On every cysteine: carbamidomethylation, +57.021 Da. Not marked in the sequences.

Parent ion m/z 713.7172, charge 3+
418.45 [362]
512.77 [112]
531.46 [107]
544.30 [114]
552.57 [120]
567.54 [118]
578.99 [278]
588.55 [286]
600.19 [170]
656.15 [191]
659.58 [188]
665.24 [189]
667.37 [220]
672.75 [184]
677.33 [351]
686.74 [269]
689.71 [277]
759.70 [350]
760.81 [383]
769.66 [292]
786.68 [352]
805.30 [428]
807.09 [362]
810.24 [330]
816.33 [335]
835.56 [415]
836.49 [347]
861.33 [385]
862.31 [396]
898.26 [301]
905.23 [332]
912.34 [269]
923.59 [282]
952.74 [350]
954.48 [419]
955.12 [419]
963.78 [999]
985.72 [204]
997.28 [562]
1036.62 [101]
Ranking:
1) NVLQFLATTDLSM(ox)TGISLAK (prob. 99%)
Modifications: oxidation on M13
Calculated monoisotopic mass: 2138.1293 Da
Share of listed intensity explained: 45%
Protein match: Nucleolar protein 6 (NOL6, A0A8V0Y6V2)
Position in protein: 455-474
Measured neutral mass: 2138.130 Da
Stretches of unproven order: N1-V2, L3-A7, T8-D10, S12-M13, L18-A19
Fragment assignments: y4 (418.45) | y5 (531.46) | y6 (588.55) | y7 (689.71) | y9 (923.59) | y10 (1036.62) | y13++ (677.33) | y18++ (963.78) | b7 (786.68) | b10++ (552.57) | b15++ (805.30) | b17++ (905.23) | b19++ (997.28) | y11-H2O++ (567.54) | b11-H2O++ (600.19) | b18-H2O++ (952.74) | y15++ or b7-NH3 (769.66)

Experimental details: This one is from Gallus gallus. Protease: trypsin. Data were collected on LTQ Orbitrap Velos. Fragment m/z values are accurate only to about 0.5.